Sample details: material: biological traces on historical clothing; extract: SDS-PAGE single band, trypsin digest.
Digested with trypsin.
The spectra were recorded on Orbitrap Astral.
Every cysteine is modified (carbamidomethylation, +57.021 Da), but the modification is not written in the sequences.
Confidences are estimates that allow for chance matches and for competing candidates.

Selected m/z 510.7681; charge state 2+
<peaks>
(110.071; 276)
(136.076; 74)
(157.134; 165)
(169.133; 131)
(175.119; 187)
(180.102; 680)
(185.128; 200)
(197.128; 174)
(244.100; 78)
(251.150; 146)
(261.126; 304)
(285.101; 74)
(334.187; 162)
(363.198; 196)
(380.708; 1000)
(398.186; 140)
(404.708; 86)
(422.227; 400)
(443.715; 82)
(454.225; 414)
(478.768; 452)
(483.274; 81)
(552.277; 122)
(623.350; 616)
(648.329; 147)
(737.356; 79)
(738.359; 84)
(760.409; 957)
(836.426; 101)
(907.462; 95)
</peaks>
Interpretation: IM(ox)HLFSTR
Confidence in the match: 0.99
Modified residues: oxidation on M2
Mass error: -0.6 ppm
Explained intensity: 71%
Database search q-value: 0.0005
Measured neutral mass: 1019.522 Da
Residues whose order the peaks leave open: L4-F5, S6-T7
Fragment ions: 110.071: Imm-H; 175.119: y1; 197.128: b2-CH4SO; 251.150: int(HL); 261.126: b2; 285.101: int(M(ox)H); 334.187: b3-CH4SO; 363.198: y3; 380.708: y6^2; 398.186: b3; 422.227: y7-CH4SO^2; 454.225: y7^2; 478.768: prec-CH4SO^2; 623.350: y5; 760.409: y6